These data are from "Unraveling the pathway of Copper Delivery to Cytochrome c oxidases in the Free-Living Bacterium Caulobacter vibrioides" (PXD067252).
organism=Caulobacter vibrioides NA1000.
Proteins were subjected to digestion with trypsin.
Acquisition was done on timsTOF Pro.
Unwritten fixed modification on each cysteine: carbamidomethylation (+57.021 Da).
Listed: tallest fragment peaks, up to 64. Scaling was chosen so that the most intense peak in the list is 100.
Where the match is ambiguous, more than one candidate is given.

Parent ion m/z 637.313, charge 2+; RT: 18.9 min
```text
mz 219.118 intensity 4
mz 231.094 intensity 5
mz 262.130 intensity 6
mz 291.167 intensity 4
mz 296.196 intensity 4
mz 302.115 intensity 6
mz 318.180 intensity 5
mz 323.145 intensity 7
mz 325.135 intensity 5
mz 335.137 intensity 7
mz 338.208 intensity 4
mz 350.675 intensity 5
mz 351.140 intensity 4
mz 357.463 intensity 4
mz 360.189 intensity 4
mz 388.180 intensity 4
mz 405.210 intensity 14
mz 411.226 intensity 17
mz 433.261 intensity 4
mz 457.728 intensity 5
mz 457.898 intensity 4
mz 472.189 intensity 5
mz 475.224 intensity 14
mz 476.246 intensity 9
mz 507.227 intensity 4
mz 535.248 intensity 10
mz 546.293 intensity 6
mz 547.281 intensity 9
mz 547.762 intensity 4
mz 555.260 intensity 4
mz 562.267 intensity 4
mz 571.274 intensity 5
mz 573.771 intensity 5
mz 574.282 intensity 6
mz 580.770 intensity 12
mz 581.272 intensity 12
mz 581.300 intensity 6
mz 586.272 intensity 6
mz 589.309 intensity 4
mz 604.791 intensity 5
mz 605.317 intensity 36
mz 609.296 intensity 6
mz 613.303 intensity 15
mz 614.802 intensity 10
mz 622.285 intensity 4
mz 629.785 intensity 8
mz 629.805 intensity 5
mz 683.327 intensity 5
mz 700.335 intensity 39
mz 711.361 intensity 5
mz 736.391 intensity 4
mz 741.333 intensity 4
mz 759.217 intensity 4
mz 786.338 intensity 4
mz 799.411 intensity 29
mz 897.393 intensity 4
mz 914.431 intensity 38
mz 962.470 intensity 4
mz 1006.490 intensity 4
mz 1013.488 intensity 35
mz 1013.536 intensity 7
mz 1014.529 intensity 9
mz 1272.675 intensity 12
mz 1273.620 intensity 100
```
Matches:
- LM(ox)VDVSHANSGK (possible)
- IM(ox)VDVSHANSGK (possible)
Mass alone cannot separate the I and L versions.
Measured neutral mass: 1272.611 Da
Fragment assignments under the best match: 291.17 [y3], 405.21 [y4], 476.25 [y5], 613.30 [y6], 700.34 [y7], 350.68 [y7++], 799.41 [y8], 914.43 [y9], 457.73 [y9++], 1013.49 [y10], 580.77 [y11++], 360.19 [b3], 475.22 [b4], 574.28 [b5], 388.18 [y4-NH3], 897.39 [y9-NH3], 296.20 [b3-CH4SO], 411.23 [b4-CH4SO], 1006.49 [b10-CH4SO], 555.26 [b11-H2O++], 546.29 [a5], 605.32 [precursor-CH4SO++], 1273.62 [precursor], 323.15 [internal HAN], 581.27 [y11++ iso1]